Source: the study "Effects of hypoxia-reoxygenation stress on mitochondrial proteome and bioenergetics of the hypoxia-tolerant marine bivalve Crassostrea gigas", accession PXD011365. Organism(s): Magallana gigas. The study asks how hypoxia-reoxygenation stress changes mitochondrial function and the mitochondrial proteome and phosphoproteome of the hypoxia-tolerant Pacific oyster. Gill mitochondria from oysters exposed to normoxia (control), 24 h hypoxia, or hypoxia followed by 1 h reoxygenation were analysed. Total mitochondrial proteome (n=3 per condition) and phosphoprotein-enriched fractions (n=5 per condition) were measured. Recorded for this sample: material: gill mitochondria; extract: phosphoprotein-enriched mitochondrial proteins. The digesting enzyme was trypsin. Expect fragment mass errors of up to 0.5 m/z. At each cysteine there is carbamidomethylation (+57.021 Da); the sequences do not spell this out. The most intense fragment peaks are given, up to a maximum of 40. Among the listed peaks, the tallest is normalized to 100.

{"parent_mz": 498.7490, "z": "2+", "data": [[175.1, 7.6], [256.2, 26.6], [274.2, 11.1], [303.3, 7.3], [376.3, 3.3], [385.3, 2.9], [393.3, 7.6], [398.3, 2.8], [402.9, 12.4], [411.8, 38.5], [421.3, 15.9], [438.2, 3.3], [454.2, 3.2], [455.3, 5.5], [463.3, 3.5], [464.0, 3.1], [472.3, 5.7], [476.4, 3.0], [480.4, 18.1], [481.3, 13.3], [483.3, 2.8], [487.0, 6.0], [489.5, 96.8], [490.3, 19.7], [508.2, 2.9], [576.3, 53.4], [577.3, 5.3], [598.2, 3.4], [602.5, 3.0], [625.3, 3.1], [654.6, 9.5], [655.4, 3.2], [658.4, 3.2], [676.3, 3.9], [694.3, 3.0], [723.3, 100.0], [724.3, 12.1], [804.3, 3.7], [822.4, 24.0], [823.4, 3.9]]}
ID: SSVFSWQR
Probability correct: 99%
Modified residues: none | Formula: C45H65N13O13 | Monoisotopic mass: 995.4825 Da | Error: +1.0 ppm | Matched intensity: 78% | Measured neutral mass: 995.483 Da | Order not shown by the fragments: Q7-R8
Annotated peaks:
y2 +QR 303.3
y4 +SW 576.3
y5 +F 723.3
y6^2+ +V 411.8
y7^2+ +S 455.3
b3 +SSV 274.2
b4 +F 421.3
b5 +S 508.2
b6 +W 694.3
y3-NH3 472.3
y6-H2O^2+ 402.9
b3-H2O 256.2
b6-H2O 676.3
a4 393.3
b7 or y6 822.4
prec-H2O^2+ 489.5
y4 isotope 577.3
y5 isotope 724.3